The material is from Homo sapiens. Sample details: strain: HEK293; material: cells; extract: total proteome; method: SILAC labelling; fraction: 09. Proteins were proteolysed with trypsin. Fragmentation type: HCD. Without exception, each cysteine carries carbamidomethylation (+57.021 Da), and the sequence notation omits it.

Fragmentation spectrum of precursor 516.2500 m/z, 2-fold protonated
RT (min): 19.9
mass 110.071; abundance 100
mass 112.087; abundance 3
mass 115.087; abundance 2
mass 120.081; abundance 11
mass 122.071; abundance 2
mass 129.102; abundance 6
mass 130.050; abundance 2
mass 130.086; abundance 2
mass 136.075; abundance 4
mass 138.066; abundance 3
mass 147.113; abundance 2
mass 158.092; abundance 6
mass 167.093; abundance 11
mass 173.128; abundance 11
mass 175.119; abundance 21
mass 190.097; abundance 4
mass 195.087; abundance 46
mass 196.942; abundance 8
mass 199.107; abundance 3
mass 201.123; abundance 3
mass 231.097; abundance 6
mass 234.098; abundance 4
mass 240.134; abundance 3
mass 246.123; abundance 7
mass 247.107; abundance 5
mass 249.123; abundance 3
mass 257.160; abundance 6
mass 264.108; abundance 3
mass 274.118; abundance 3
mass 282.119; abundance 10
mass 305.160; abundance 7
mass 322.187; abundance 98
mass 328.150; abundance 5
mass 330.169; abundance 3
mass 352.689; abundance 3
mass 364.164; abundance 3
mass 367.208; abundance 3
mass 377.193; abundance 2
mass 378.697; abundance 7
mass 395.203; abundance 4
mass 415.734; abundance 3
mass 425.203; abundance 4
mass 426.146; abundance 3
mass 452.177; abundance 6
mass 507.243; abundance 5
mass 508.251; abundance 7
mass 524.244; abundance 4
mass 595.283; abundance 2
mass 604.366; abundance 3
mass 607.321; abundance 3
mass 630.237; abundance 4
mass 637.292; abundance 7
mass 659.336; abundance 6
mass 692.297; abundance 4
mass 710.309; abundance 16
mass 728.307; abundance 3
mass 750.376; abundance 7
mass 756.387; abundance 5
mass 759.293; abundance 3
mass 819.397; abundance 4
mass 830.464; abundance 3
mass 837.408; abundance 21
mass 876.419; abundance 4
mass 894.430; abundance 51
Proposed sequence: HGSIEADFR (prob. 75%); else HGSIEAN[+0.9840]FR (prob. 10%)
More than one sequence is compatible with the scan.
Measured neutral mass: 1030.485 Da
Identified fragments (first sequence):
110.071 → imm H
112.087 → imm R-NH3
120.081 → imm F
158.092 → y1-NH3
167.093 → a2
173.128 → int SI-CO
175.119 → y1
195.087 → b2
201.123 → int SI
264.108 → b3-H2O
282.119 → b3
305.160 → y2-NH3
322.187 → y2
367.208 → a4
377.193 → b4-H2O
395.203 → b4
507.243 → p-H2O²⁺
508.251 → y4
524.244 → b5
595.283 → b6
637.292 → y5
692.297 → b7-H2O
710.309 → b7
750.376 → y6
819.397 → y7-H2O
837.408 → y7
876.419 → y8-H2O
894.430 → y8